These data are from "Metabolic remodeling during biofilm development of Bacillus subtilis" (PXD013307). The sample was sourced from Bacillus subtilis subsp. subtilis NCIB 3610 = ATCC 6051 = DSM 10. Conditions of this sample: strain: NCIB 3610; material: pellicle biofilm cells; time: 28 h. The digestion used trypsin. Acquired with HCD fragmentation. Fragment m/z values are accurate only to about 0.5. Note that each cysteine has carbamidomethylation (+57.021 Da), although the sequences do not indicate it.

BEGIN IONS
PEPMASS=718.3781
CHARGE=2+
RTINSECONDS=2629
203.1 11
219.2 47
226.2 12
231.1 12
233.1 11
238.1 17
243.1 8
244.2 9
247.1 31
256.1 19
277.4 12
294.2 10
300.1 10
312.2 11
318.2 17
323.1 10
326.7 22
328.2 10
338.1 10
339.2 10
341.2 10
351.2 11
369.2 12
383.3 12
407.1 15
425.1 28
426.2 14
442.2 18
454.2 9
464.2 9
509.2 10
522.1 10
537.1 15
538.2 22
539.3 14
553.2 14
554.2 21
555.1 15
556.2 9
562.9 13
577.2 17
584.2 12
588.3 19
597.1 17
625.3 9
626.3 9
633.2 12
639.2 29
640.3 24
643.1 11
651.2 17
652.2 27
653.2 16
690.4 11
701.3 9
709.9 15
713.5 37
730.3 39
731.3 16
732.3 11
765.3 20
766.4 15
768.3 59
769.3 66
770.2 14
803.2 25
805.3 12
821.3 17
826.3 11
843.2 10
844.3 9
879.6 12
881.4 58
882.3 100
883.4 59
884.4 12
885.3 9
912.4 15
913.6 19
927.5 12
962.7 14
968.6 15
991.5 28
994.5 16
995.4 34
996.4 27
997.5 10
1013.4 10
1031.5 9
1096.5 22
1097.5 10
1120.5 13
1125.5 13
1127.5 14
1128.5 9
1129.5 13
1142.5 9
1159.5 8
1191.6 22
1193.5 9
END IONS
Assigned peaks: y2+ = 338.1, y3+ = 425.1, y4+ = 538.2, y5+ = 639.2, y6+ = 768.3, y7+ = 881.4, y8+ = 994.5, b4+ = 341.2, b5+ = 442.2, y3-H2O+ = 407.1, b4-H2O+ = 323.1
Best match: GEGPTLIETISYR [99%]
PTMs: none
Cleavages seen: 8 of 12
Neutral mass: 1434.742 Da
Order not shown by the fragments: G1-P4, Y12-R13